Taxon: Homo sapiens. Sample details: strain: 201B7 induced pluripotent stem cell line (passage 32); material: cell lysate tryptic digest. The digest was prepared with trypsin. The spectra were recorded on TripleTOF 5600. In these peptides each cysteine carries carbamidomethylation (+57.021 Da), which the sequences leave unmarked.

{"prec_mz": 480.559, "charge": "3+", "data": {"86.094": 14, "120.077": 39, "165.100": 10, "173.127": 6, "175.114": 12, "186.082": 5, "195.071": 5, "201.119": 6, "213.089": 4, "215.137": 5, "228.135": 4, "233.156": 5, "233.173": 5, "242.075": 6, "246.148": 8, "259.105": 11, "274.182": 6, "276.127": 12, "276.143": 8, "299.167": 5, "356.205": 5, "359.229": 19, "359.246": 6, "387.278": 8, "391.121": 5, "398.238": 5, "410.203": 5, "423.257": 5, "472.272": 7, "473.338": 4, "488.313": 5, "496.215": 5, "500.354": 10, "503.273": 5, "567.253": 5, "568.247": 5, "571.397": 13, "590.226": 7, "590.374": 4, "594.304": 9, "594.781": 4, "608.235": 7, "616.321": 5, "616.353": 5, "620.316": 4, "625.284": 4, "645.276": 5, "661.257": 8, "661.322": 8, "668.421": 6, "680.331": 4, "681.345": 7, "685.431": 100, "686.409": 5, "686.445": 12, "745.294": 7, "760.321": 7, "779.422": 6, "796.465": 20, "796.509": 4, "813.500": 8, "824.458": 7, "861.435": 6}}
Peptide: M(+15.99)QGQEAVLAM(+15.99)SSR
Assignment confidence: strong, 90%
Elemental formula: C56H98N18O22S2; Monoisotopic mass: 1438.6544 Da; Explained intensity: 10%; Bond coverage: 5 of 12; Protein: Splicing factor 3B subunit 3 (SF3B3, Q15393)
What each peak is: 86.094 (immonium L/I) | 496.215 (y4) | 567.253 (y5) | 590.226 (b5) | 661.257 (b6) | 680.331 (y6) | 760.321 (b7) | 779.422 (y7)